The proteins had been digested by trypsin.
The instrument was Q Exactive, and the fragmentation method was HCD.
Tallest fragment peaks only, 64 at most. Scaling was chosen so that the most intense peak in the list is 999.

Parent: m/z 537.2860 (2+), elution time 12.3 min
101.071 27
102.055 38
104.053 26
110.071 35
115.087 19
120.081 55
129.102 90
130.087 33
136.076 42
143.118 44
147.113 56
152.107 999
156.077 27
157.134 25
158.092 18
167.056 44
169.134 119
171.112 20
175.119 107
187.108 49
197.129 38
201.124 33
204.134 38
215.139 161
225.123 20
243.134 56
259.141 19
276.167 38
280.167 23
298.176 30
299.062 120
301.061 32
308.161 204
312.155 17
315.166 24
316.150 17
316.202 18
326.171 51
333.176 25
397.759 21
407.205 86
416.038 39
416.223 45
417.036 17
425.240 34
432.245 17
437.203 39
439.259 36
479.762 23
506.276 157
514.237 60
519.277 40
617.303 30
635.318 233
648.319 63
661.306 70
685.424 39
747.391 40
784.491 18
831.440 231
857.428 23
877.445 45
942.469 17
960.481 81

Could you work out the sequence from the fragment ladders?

The precursor's neutral mass is 1072.557 Da, given m/z 537.2860 and charge 2+.

From the C-terminus, the y series, with water plus one proton (19.018) as its origin:
y1 175.119: +156.101 = R
y2 276.167: +101.048 = T
y3 407.205: +131.038 = M
y4 506.276: +99.071 = V
y5 635.318: +129.042 = E
y? 831.440: +196.122 = tentatively P + V, order unknown
y? 960.481: +129.041 = E
Going from the last y ion to the whole peptide (MH+): 113.08 = L/I

Reading from the N-terminal end, the b series starts at a proton (1.007):
b2 243.134: +242.127 = tentatively E + L/I, or K + N, order unknown
b? 439.259: +196.125 = tentatively P + V, order unknown

Sequence with mass gaps: LE(196.125 Da)EVMTR. Read L as L or I.

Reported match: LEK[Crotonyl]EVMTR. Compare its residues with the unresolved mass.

Gap 196.125 -> K[Crotonyl] (196.121)
Calculated mass 1072.559 Da; observed 1072.557 Da.

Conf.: 99%
Matched peaks:
- 175.12: y1
- 276.17: y2
- 407.21: y3
- 506.28: y4
- 635.32: y5
- 831.44: y6
- 416.22: y6^2+
- 960.48: y7
- 243.13: b2
- 439.26: b3
- 158.09: y1-NH3
- 259.14: y2-NH3
- 617.30: y5-H2O
- 942.47: y7-H2O
- 225.12: b2-H2O
- 215.14: a2
- 425.24: internal K[Crotonyl]EV
- 102.06: immonium E
- 104.05: immonium M